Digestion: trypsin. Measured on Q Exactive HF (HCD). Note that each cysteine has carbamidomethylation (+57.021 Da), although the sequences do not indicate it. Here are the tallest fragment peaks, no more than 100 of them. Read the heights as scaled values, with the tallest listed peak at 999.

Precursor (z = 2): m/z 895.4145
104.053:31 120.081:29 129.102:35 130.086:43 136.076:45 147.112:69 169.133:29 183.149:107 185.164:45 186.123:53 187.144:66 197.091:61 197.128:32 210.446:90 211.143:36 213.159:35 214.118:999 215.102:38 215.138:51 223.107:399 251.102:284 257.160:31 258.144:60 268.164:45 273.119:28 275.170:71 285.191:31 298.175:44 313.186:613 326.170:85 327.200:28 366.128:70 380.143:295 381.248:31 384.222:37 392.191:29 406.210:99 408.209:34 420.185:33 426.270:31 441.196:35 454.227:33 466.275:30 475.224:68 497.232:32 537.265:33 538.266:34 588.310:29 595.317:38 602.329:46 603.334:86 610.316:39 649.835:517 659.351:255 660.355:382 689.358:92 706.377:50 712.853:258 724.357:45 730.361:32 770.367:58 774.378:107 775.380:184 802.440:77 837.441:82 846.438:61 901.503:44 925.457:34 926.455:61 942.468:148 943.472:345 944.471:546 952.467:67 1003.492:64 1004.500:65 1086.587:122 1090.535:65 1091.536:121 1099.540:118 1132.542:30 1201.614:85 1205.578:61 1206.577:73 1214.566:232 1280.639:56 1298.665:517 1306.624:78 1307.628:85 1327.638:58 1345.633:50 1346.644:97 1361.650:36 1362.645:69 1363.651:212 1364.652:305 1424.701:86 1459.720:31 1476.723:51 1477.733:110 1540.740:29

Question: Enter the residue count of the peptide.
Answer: 14 amino acid residues.

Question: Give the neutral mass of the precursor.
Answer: Taking the proton mass 1.00728 off the m/z and then multiplying by 2 gives 1788.814 Da.

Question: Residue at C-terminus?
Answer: K = lysine.

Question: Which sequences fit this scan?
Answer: SYDPIDFDLEEYRK (99%)

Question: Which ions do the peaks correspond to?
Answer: 120.08 [immonium F], 129.10 [y(1)-18], 130.09 [y(1)-17], 136.08 [immonium Y], 147.11 [y(1)], 223.11 [a(2)], 251.10 [b(2)], 366.13 [b(3)], 466.28 [y(3)], 595.32 [y(4)], 712.85 [y(11)^2], 724.36 [y(5)], 770.37 [y(12)^2], 837.44 [y(6)], 952.47 [y(7)], 1099.54 [y(8)], 1214.57 [y(9)], 1327.64 [y(10)], 1424.70 [y(11)]

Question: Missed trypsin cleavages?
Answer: 1 in total, after R13.